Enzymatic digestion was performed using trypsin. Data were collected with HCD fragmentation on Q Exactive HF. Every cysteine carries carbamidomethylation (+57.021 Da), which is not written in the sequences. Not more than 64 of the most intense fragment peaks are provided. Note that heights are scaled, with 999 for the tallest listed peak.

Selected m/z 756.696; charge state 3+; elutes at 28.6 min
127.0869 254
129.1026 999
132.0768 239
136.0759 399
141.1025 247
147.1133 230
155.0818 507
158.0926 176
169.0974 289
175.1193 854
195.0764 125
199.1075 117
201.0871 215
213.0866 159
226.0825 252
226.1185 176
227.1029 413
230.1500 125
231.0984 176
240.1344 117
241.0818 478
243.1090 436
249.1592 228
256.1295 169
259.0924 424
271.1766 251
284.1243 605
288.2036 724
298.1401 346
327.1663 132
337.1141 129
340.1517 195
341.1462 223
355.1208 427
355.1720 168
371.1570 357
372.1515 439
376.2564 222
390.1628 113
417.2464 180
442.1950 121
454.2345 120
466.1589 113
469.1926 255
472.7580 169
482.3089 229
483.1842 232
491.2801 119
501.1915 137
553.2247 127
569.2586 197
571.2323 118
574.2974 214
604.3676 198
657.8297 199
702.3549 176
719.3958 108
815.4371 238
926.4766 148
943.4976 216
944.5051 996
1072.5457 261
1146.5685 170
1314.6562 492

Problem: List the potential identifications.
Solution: EENQVGPEAPASDPQDLDTKK, high, 99%

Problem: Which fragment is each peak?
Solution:
147.1133 → y1
376.2564 → y3
491.2801 → y4
604.3676 → y5
719.3958 → y6
944.5051 → y8
472.7580 → y8^2
1146.5685 → y10
1314.6562 → y12
657.8297 → y12^2
259.0924 → b2
501.1915 → b4
129.1026 → y1-H2O
241.0818 → b2-H2O
355.1208 → b3-H2O
483.1842 → b4-H2O
231.0984 → a2
240.1344 → internal APA
256.1295 → internal PAS
284.1243 → internal GPE
298.1401 → internal PEA
327.1663 → internal APAS
341.1462 → internal DPQ
371.1570 → internal PASD
372.1515 → internal ENQ
569.2586 → internal PQDLD